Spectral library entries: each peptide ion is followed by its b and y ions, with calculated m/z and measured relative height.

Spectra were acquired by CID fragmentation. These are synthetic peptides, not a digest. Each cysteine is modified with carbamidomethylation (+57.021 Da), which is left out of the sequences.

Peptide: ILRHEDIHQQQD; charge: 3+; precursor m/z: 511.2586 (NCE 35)
```
[192.142,1] b3++
[227.175,3] b2
[260.671,3] b4++
[262.103,5] y2
[325.193,8] b5++
[328.143,1] y5++
[382.706,23] b6++
[383.277,23] b3
[384.685,1] y6++
[390.162,1] y3
[439.248,6] b7++
[442.199,1] y7++
[506.720,1] y8++
[507.778,1] b8++
[518.221,1] y4
[520.335,7] b4
[571.807,37] b9++
[575.250,1] y9++
[635.836,100] b10++
[649.378,1] b5
[653.300,7] y10++
[655.279,2] y5
[699.865,89] b11++
[709.842,5] y11++
[764.405,8] b6
[768.363,2] y6
[877.489,6] b7
[883.390,1] y7
[1012.433,1] y8
[1014.548,1] b8
[1142.607,1] b9
[1270.665,1] b10
```

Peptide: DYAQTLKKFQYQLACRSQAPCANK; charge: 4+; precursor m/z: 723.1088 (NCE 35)
```
[261.156,5] y2
[279.098,31] b2
[295.142,2] y5++
[316.843,1] b8+++
[332.193,5] y3
[344.507,1] y9+++
[350.135,15] b3
[394.690,1] y7++
[397.850,2] y10+++
[408.552,1] b10+++
[438.206,1] y8++
[459.224,3] y12+++
[462.907,2] b11+++
[478.193,5] b4
[492.223,5] y4
[505.593,2] b12+++
[516.256,5] y9++
[543.287,3] b13+++
[548.295,5] b9++
[556.264,4] y14+++
[566.966,5] b14+++
[579.241,11] b5
[589.276,30] y5
[596.271,17] y10++
[612.325,5] b10++
[620.310,2] b15+++
[631.790,62] y11++
[660.313,16] y6
[672.344,10] b16+++
[688.332,79] y12++
[690.672,59] y17+++
[692.325,24] b6
[693.856,14] b11++
[701.354,20] b17+++
[744.041,42] b18+++
[752.361,52] y13++
[757.886,7] b12++
[788.372,9] y7
[804.747,100] y20+++
[814.428,5] b13++
[820.420,2] b7
[849.946,6] b14++
[875.404,8] y8
[877.093,23] b22+++
[897.922,30] y15++
[925.467,2] y23+++
[929.961,9] b15++
[948.515,12] b8
[971.457,44] y16++
[1031.505,2] y9
[1035.504,24] y17++
[1051.528,4] b17++
[1095.583,6] b9
[1099.552,7] y18++
[1115.557,11] b18++
[1151.076,37] b19++
[1191.536,2] y10
[1199.602,1] b20++
[1206.617,5] y20++
[1223.642,3] b10
[1262.573,2] y11
[1270.647,1] y21++
[1279.618,1] b21++
[1375.657,1] y12
[1386.705,1] b11
[1387.697,1] y23++
[1627.848,1] b13
```

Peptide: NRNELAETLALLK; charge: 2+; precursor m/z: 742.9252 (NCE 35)
```
[260.197,21] y2
[271.151,5] b2
[349.683,1] b6++
[373.281,17] y3
[385.194,4] b3
[394.250,1] y7++
[414.204,2] b7++
[444.318,28] y4
[464.728,18] b8++
[486.310,7] y9++
[514.237,21] b4
[521.270,35] b9++
[556.788,84] b10++
[613.330,14] b11++
[627.321,18] b5
[658.450,27] y6
[669.872,4] b12++
[685.904,4] y12++
[698.358,21] b6
[787.492,10] y7
[827.401,38] b7
[858.529,14] y8
[928.448,26] b8
[971.614,25] y9
[1041.532,25] b9
[1100.656,4] y10
[1112.569,91] b10
[1214.699,12] y11
[1225.654,100] b11
[1338.738,64] b12
```

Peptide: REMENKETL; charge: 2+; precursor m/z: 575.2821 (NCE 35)
```
[233.150,17] y2
[286.151,6] b2
[362.192,3] y3
[367.190,1] y6++
[394.690,6] b6++
[417.191,13] b3
[432.710,2] y7++
[459.211,66] b7++
[490.287,7] y4
[509.735,100] b8++
[546.234,36] b4
[604.330,13] y5
[660.277,29] b5
[733.373,2] y6
[788.372,63] b6
[864.413,2] y7
[917.415,34] b7
[993.456,2] y8
[1018.462,1] b8
```

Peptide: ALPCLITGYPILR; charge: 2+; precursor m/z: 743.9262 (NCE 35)
```
[282.181,1] b3
[288.203,1] y2
[401.287,1] y3
[410.240,1] y7++
[442.212,1] b4
[498.340,15] y4
[523.324,1] y9++
[555.296,4] b5
[603.339,1] y10++
[651.866,100] y11++
[661.403,5] y5
[668.380,8] b6
[708.408,1] y12++
[718.425,11] y6
[769.428,8] b7
[819.472,11] y7
[826.449,5] b8
[932.556,6] y8
[989.512,13] b9
[1045.641,1] y9
[1086.565,1] b10
[1199.649,1] b11
[1205.671,1] y10
[1302.724,2] y11
[1312.733,1] b12
```

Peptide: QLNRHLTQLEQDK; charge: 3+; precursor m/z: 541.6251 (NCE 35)
```
[147.113,1] y1
[242.150,4] b2
[256.651,1] b4++
[260.124,1] y4++
[262.140,11] y2
[316.666,26] y5++
[325.180,18] b5++
[356.193,2] b3
[380.695,3] y6++
[390.198,16] y3
[431.219,9] y7++
[487.761,89] y8++
[496.275,19] b8++
[512.294,8] b4
[519.241,25] y4
[552.817,7] b9++
[556.291,9] y9++
[617.339,23] b10++
[632.325,94] y5
[634.341,12] y10++
[649.353,32] b5
[681.368,13] b11++
[691.363,100] y11++
[738.881,72] b12++
[747.905,12] y12++
[760.384,44] y6
[762.437,11] b6
[861.431,90] y7
[863.485,12] b7
[974.515,12] y8
[991.543,1] b8
[1104.627,1] b9
[1111.574,2] y9
[1233.670,1] b10
[1267.675,1] y10
```

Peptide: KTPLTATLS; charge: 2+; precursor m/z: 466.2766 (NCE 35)
```
[219.134,15] y2
[230.150,16] b2
[306.689,1] b6++
[320.182,10] y3
[327.203,1] b3
[357.213,14] b7++
[391.219,38] y4
[413.755,100] b8++
[440.287,23] b4
[492.266,22] y5
[541.334,30] b5
[605.350,2] y6
[612.372,24] b6
[702.403,37] y7
[713.419,55] b7
[803.451,2] y8
[826.503,93] b8
```

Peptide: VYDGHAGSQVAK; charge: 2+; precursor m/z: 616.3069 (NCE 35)
```
[218.150,3] y2
[263.139,4] b2
[295.169,1] y6++
[317.218,1] y3
[330.687,1] y7++
[350.656,1] b7++
[378.166,2] b3
[394.172,1] b8++
[399.217,7] y8++
[427.728,16] y9++
[435.187,1] b4
[445.277,1] y4
[458.201,1] b9++
[485.241,100] y10++
[507.736,1] b10++
[532.309,3] y5
[543.254,1] b11++
[566.773,36] y11++
[572.246,11] b5
[589.330,20] y6
[643.283,9] b6
[660.367,19] y7
[700.305,1] b7
[787.337,1] b8
[797.426,7] y8
[854.448,5] y9
[915.396,2] b9
[969.475,30] y10
[1014.464,6] b10
[1085.501,8] b11
[1132.538,1] y11
```

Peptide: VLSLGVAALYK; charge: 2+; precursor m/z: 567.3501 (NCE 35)
```
[213.160,25] b2
[283.171,1] y5++
[300.192,11] b3
[310.176,11] y2
[361.216,1] y7++
[413.276,8] b4
[417.758,1] y8++
[423.260,8] y3
[461.274,7] y9++
[470.297,7] b5
[494.297,17] y4
[517.816,2] y10++
[640.403,7] b7
[664.403,12] y6
[711.440,3] b8
[721.424,66] y7
[824.524,4] b9
[834.508,12] y8
[921.540,100] y9
[987.587,4] b10
[1034.625,3] y10
```

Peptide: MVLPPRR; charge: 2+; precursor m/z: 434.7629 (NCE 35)
```
[175.119,33] y1
[231.116,59] b2
[263.166,95] y4++
[319.708,76] y5++
[331.220,5] y2
[344.200,13] b3
[347.707,3] b6++
[369.243,19] y6++
[428.273,39] y3
[441.253,2] b4
[525.326,100] y4
[538.306,1] b5
[638.410,23] y5
[694.407,18] b6
[737.478,2] y6
```

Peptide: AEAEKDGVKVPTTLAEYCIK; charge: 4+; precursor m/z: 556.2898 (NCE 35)
```
[201.087,7] b2
[260.197,2] y2
[265.134,1] b5++
[272.124,1] b3
[292.149,1] y4++
[310.163,1] b9+++
[322.648,1] b6++
[343.185,1] b10+++
[351.159,1] b7++
[356.670,3] y5++
[375.536,1] b11+++
[392.189,25] y6++
[401.167,2] b4
[409.219,2] b12+++
[420.228,8] y3
[442.902,3] b13+++
[448.731,12] y7++
[464.740,3] b9++
[474.927,67] y12+++
[480.596,37] b14+++
[499.255,5] y8++
[504.275,100] b15+++
[514.275,2] b10++
[529.262,3] b5
[547.289,51] b16+++
[549.779,1] y9++
[562.801,1] b11++
[565.299,1] y15+++
[583.291,44] y4
[601.644,2] b17+++
[607.997,2] y16+++
[613.325,6] b12++
[644.289,2] b6
[647.839,1] y11++
[651.012,1] y17+++
[654.987,43] b18+++
[663.849,46] b13++
[674.691,12] y18+++
[692.682,7] b19+++
[701.310,1] b7
[711.887,7] y12++
[712.333,55] y5
[717.705,1] y19+++
[720.391,96] b14++
[755.909,30] b15++
[761.421,1] y13++
[783.371,49] y6
[789.932,1] y14++
[800.378,5] b8
[820.430,13] b16++
[896.455,2] y7
[901.962,1] b17++
[911.493,1] y16++
[928.473,1] b9
[981.977,5] b18++
[997.502,1] y8
[1011.532,1] y18++
[1027.542,1] b10
[1038.520,1] b19++
[1098.550,1] y9
[1225.642,1] b12
[1294.671,1] y11
```

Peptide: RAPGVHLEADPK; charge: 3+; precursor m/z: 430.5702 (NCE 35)
```
[147.113,1] y1
[191.614,1] b4++
[228.146,1] b2
[244.166,26] y2
[280.140,1] y5++
[309.677,1] b6++
[325.198,1] b3
[359.193,1] y3
[366.219,1] b7++
[405.211,1] y7++
[466.259,1] b9++
[481.288,1] b5
[523.773,100] b10++
[531.783,1] y10++
[559.272,1] y5
[567.301,1] y11++
[572.299,1] b11++
[618.347,1] b6
[672.356,1] y6
[731.431,1] b7
```

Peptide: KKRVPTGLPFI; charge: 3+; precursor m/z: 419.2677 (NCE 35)
```
[129.102,1] b2++
[132.102,7] y1
[279.170,1] y2
[376.223,5] y3
[384.248,1] b7++
[413.298,2] b3
[440.790,7] b8++
[489.307,10] y4
[489.316,10] b9++
[500.303,1] y9++
[512.367,1] b4
[546.329,1] y5
[562.851,100] b10++
[609.419,1] b5
[647.376,1] y6
[710.467,1] b6
[767.489,1] b7
[843.497,1] y8
[880.573,1] b8
[999.599,1] y9
```